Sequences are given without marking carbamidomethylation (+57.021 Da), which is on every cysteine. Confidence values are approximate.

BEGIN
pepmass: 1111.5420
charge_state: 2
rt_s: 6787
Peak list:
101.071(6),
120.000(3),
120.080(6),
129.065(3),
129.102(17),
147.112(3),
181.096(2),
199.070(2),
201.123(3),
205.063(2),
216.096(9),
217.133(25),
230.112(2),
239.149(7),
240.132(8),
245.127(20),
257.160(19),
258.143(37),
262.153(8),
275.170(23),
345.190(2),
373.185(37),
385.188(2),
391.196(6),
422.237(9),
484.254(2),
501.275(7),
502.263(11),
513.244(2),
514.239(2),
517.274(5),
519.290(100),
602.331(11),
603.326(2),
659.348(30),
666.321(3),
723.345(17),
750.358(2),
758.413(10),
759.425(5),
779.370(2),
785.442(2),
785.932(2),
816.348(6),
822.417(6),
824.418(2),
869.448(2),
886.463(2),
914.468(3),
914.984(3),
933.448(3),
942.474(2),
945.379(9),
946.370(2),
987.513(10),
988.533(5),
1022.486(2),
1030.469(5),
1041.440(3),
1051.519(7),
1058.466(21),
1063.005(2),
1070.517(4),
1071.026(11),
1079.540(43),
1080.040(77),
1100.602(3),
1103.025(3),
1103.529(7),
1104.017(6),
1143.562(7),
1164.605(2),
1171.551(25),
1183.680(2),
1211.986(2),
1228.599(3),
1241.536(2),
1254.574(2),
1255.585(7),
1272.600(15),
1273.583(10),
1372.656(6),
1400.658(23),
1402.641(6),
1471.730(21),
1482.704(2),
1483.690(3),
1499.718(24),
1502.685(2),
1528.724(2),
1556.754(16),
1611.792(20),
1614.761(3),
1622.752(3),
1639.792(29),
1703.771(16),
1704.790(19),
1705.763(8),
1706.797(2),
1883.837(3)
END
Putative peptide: NTDEEARELLTQVGM(ox)PFQK
ID confidence: 0.99
PTMs: oxidation on M15
Molecular formula: C94H152N26O34S
Precursor mass error: +0.4 ppm
Explained intensity: 80%
Bonds covered: 13 of 18
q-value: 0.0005
Protein's organism: Bacillus subtilis
Measured neutral mass: 2221.069 Da
Peaks accounted for:
147.112,y1
275.170,y2
422.237,y3
519.290,y4
666.321,y5
723.345,y6
822.417,y7
1051.519,y9
1164.605,y10
216.096,b2
816.348,b7
945.379,b8
1058.466,b9
1171.551,b10
1272.600,b11
1400.658,b12
1499.718,b13
750.358,b13^2
1556.754,b14
1703.771,b15
129.102,y1-H2O
257.160,y2-H2O
258.143,y2-NH3
501.275,y4-H2O
502.263,y4-NH3
602.331,y5-CH4SO
659.348,y6-CH4SO
758.413,y7-CH4SO
933.448,y8-NH3
987.513,y9-CH4SO
1100.602,y10-CH4SO
199.070,b2-NH3
1041.440,b9-NH3
1254.574,b11-H2O
1255.585,b11-NH3
1482.704,b13-NH3
1639.792,b15-CH4SO
1030.469,a9
1143.562,a10
1372.656,a12
1471.730,a13
1079.540,parent-CH4SO^2
1103.025,parent-NH3^2
205.063,int GM(ox)
217.133,int PF-CO
230.112,int TQ
245.127,int PF
373.185,int PFQ
101.071,imm(Q)
120.080,imm(F)
1080.040,parent-CH4SO^2 13C
1103.529,parent-NH3^2 13C

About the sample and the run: Taxonomy: Bacillus subtilis subsp. subtilis str. 168. Conditions of this sample: strain: 168 trp+; material: cells (intracellular proteins); extract: Lys-C digest; method: Q Exactive, HCD. Fragmentation mode: HCD.